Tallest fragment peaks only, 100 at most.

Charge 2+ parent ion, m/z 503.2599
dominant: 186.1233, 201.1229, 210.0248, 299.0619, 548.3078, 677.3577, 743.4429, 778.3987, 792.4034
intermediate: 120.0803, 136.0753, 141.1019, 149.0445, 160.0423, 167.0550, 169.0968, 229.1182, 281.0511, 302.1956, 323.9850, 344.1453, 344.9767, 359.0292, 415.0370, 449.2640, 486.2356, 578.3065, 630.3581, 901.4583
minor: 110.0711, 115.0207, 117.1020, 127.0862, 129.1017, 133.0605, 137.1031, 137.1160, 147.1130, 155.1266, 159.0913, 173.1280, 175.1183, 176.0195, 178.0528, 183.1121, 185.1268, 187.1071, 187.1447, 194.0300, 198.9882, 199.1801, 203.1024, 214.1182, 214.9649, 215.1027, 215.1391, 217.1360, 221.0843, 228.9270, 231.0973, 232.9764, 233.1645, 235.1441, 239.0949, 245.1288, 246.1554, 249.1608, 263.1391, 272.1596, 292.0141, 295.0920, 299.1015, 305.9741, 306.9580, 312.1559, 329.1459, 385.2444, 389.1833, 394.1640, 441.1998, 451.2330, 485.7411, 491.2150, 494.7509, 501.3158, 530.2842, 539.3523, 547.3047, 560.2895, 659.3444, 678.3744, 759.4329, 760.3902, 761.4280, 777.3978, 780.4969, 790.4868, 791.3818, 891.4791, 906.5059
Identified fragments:
186.1233	a(2)
792.4034	y(6)
302.1956	y(2)
449.2640	y(3)
120.0803	F immonium
578.3065	y(4)
137.1160	y(1)-H2O
214.1182	b(2)
155.1266	y(1)
494.7509	precursor-NH3 2+
891.4791	y(7)
329.1459	b(3)
Proposed peptides:
  NVDVEFFK[Label:13C(6)15N(2)], 0.95
Precursor error: -0.6 ppm
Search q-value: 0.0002
Taxon: Homo sapiens

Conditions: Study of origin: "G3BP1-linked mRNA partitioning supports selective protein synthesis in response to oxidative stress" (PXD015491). This one is from Homo sapiens. The study asks how the stress granule nucleator G3BP1 partitions mRNAs and proteins under arsenite-induced oxidative stress in prostate cancer PC-3 cells. For proteomics, APEX proximity labelling compared heavy SILAC cells expressing APEX-G3BP1 with light SILAC cells expressing empty APEX vector, with or without arsenite. Biotinylated proteins were pulled down with streptavidin and the light and heavy samples were mixed per run. Recorded for this sample: strain: PC-3; material: cells; extract: streptavidin pull-down of APEX-biotinylated proteins; silac mix: light empty-vector APEX control and heavy APEX-G3BP1. Proteolysis: trypsin. Fragmentation by HCD; spectra measured on Orbitrap Fusion Lumos.